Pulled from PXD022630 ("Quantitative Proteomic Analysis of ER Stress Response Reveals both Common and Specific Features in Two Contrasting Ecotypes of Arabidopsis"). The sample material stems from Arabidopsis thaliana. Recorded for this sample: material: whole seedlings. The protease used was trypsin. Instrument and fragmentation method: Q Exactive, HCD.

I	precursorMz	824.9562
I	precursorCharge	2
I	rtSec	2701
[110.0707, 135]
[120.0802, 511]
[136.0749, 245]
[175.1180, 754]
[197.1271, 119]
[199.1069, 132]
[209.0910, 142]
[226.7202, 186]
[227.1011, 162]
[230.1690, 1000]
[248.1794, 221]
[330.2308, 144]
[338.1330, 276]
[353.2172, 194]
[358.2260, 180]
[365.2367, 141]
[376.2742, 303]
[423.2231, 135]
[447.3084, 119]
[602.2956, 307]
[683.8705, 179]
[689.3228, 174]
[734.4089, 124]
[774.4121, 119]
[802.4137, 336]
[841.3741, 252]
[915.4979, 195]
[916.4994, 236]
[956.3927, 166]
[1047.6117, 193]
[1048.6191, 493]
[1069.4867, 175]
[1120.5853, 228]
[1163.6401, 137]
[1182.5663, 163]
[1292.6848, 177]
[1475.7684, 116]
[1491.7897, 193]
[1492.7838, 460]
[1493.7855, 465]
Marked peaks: imm F 120.0802 | y1 175.1180 | intact tag 230.1690 | a1 330.2308 | b1 358.2260 | b3 602.2956 | b4 689.3228 | y6 734.4089 | a5 774.4121 | b5 802.4137 | b6 915.4979 | y9 1047.6117
Peptide matches: {"[TMT6plex]-QEDSIIFGLLER": "very high, 99%"}
PTMs: a TMT 6/10/11-plex tag on the N-terminus
Monoisotopic mass: 1647.9035 Da
Precursor error: -3.4 ppm
Share of listed intensity explained: 40%
Cleavages seen: 6 of 11
Observed mass: 1647.898 Da